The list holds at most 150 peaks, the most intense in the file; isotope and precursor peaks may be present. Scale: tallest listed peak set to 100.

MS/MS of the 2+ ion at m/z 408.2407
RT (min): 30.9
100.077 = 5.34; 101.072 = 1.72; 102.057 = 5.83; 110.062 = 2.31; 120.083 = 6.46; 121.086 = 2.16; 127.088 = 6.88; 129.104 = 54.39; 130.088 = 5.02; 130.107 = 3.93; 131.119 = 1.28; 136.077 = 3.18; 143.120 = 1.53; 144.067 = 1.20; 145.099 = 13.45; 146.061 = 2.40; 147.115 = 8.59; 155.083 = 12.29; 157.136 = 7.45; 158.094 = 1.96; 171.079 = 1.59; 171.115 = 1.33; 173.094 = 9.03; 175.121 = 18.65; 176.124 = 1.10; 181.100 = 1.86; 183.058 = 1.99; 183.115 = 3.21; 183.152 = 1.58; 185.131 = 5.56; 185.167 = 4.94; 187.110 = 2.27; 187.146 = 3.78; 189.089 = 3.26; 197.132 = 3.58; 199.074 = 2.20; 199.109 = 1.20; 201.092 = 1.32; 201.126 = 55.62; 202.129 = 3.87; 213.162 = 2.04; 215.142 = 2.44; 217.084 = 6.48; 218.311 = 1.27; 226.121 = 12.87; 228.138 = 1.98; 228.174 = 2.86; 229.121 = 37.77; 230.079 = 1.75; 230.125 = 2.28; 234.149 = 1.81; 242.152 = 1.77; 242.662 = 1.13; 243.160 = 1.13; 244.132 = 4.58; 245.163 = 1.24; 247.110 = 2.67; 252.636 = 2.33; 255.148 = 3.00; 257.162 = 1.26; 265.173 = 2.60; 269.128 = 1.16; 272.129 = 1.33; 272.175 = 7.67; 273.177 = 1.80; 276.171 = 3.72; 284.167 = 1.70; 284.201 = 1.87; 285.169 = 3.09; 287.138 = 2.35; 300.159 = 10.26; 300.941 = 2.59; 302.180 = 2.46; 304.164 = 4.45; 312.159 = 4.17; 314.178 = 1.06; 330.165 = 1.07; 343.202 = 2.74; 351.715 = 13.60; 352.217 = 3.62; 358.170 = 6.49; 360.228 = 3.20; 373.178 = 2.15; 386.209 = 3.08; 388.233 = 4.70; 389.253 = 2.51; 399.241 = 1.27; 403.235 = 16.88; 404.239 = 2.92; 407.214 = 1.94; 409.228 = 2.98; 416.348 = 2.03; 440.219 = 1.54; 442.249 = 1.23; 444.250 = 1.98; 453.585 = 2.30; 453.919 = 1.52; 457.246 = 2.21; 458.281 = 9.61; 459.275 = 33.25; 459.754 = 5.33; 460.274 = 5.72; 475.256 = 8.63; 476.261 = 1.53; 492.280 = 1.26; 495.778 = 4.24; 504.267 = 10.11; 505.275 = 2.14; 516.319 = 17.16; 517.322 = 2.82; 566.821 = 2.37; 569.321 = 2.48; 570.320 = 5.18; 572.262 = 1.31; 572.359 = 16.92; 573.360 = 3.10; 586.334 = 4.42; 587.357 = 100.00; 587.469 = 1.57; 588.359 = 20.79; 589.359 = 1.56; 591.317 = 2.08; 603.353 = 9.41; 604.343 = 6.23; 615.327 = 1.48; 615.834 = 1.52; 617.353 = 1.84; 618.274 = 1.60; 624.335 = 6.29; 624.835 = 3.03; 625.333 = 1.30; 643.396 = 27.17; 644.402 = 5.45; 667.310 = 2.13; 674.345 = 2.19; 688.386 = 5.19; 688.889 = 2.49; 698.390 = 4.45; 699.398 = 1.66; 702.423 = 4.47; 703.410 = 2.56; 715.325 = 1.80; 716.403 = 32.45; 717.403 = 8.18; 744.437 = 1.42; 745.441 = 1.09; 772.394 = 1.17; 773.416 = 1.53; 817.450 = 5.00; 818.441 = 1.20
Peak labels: 175.12 y1, 304.16 y2, 403.24 y3, 516.32 y4, 587.36 y5, 716.40 y6, 229.12 b2, 300.16 b3, 158.09 y1-NH3, 287.14 y2-NH3, 386.21 y3-NH3, 698.39 y6-H2O, 201.13 a2, 284.20 internal AIV, 102.06 Imm-E, 176.12 y1 iso1, 202.13 a2 iso1, 230.13 b2 iso1, 404.24 y3 iso1, 517.32 y4 iso1, 588.36 y5 iso1, 589.36 y5 iso2, 699.40 y6-H2O iso1, 717.40 y6 iso1
Peptide call: VEAIVER
Confidence in the match: 99%
Runners-up: n/a
Bonds covered: 6 of 6
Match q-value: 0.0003
Measured neutral mass: 814.467 Da

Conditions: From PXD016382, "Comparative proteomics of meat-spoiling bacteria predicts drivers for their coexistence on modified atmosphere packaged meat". Recorded for this sample: material: bacterial cells; medium: meat simulation medium; time: exponential growth phase. The peptides come from proteins digested with trypsin. Which instrument and fragmentation? Q Exactive HF-X and HCD.